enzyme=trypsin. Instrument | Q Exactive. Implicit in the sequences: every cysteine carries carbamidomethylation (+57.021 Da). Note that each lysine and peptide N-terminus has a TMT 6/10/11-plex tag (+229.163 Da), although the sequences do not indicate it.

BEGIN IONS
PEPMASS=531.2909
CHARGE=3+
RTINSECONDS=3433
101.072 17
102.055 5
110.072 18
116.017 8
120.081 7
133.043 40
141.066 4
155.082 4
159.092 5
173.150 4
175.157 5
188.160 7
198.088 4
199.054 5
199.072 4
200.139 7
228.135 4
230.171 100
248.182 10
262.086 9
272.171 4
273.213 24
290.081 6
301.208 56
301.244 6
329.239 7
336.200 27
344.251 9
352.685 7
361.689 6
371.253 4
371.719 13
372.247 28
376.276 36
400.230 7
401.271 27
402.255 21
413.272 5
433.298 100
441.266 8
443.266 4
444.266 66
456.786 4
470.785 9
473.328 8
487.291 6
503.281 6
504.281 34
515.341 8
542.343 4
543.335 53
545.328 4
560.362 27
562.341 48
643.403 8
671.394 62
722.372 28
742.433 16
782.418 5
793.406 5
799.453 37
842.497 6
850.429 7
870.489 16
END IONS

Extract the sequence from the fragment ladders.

The neutral mass is 1590.851 Da for the 3+ precursor at m/z 531.2909.

Reading the y ions from the C-terminus, with water plus a proton (19.018) as the start:
y1 376.276: +357.258 = K(+229.16)
y2 433.298: +57.022 = G
y3 562.341: +129.043 = E
y4 722.372: +160.031 = C(+57.02)
y5 793.406: +71.034 = A
y6 850.429: +57.023 = G
Gap between the last y ion and the whole peptide (MH+): 741.43 = an open gap

b ladder, starting at 1.007 for a proton, read from the N-terminus:
b1 329.239: +328.232 = V with the terminal +229.16
b2 444.266: +115.027 = D
b3 543.335: +99.069 = V
b4 671.394: +128.059 = Q
b5 742.433: +71.039 = A
b6 799.453: +57.020 = G
b7 870.489: +71.036 = A

Matched peptide: VDVQAGACEGK. Calculated mass: 1590.844 Da.

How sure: firm, 99%
Assigned peaks: 101.072 = imm. Q | 102.055 = imm. E | 133.043 = imm. C(cam) | 200.139 = internal VQ-CO | 228.135 = internal VQ | 230.171 = intact tag | 262.086 = internal CE-CO | 290.081 = internal CE | 301.244 = a1 | 329.239 = b1 | 352.685 = y4-H2O²⁺ | 361.689 = y4²⁺ | 376.276 = y1 | 433.298 = y2 | 444.266 = b2 | 515.341 = a3 | 543.335 = b3 | 562.341 = y3 | 643.403 = a4 | 671.394 = b4 | 722.372 = y4 | 742.433 = b5 | 782.418 = b6-NH3 | 793.406 = y5 | 799.453 = b6 | 842.497 = a7 | 850.429 = y6 | 870.489 = b7